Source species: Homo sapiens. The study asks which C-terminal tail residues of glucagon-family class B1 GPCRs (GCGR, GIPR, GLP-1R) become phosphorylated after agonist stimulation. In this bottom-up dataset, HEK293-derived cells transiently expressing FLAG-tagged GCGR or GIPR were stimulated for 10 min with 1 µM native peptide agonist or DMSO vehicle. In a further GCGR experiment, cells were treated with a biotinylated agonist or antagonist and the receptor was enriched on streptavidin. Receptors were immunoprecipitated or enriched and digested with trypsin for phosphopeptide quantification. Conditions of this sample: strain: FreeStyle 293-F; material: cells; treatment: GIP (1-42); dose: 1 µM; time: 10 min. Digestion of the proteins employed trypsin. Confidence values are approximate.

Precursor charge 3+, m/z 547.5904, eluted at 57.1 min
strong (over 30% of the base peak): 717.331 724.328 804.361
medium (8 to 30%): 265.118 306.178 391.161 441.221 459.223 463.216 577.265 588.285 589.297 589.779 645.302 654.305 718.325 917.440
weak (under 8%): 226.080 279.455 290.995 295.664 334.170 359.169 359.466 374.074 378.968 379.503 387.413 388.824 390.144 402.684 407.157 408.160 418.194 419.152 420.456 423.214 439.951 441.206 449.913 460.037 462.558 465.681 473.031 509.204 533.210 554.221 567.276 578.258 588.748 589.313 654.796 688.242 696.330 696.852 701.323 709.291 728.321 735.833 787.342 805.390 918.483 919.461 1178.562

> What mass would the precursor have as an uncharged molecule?
The calculation (m/z − 1.00728) × 3 returns 1639.749 Da.

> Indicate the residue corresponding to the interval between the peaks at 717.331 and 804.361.
Between the peaks lies a gap of 87.030, matching serine (S), for which the residue mass is 87.032.

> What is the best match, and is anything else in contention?
[+57.0215]-LYENFISEFEHR (0.90)

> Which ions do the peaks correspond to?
{"441.221": "y3", "588.285": "y4", "717.331": "y5", "359.169": "y5(2+)", "804.361": "y6", "402.684": "y6(2+)", "917.440": "y7", "459.223": "y7(2+)", "1178.562": "y9", "589.779": "y9(2+)", "654.305": "y10(2+)", "735.833": "y11(2+)", "334.170": "b2", "463.216": "b3", "577.265": "b4", "724.328": "b5", "423.214": "y3-18", "787.342": "y6-17", "645.302": "y10-18(2+)", "306.178": "a2", "696.330": "a5", "391.161": "int(ENF)", "407.157": "int(YEN)", "554.221": "int(YENF)"}

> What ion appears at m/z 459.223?
That peak, m/z 459.223, is y7(2+): the last 7 residues (ISEFEHR), charge 2+.